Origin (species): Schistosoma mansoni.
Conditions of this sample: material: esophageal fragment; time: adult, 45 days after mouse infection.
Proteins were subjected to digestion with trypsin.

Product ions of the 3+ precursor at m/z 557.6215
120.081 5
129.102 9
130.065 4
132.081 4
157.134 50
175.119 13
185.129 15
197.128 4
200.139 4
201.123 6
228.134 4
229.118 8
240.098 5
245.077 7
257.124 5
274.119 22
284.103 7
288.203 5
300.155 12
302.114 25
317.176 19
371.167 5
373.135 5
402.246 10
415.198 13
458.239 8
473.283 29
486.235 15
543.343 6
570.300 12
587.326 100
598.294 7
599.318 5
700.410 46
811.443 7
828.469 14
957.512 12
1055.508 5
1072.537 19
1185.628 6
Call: AIDWLDEQINANIR
Reliability: almost certain, 99%
Mods: none
Calculated mass: 1669.8424 Da
Precursor error: +0.2 ppm
Explained peaks: 587.326: y5 | 157.134: a2 | 700.410: y6 | 473.283: y4 | 302.114: int. DW | 274.119: int. DW-28 | 1072.537: y9 | 185.129: b2 | 486.235: b4 | 828.469: y7 | 175.119: y1 | 415.198: int. IDW | 570.300: y5-17 | 300.155: b3 | 957.512: y8 | 402.246: y3 | 458.239: a4 | 229.118: int. ID | 811.443: y7-17 | 245.077: int. DE | 1185.628: y10 | 201.123: int. ID-28 | 288.203: y2 | 373.135: int. DEQ | 1055.508: y9-17 | 599.318: b5 | 228.134: int. IN | 200.139: int. IN-28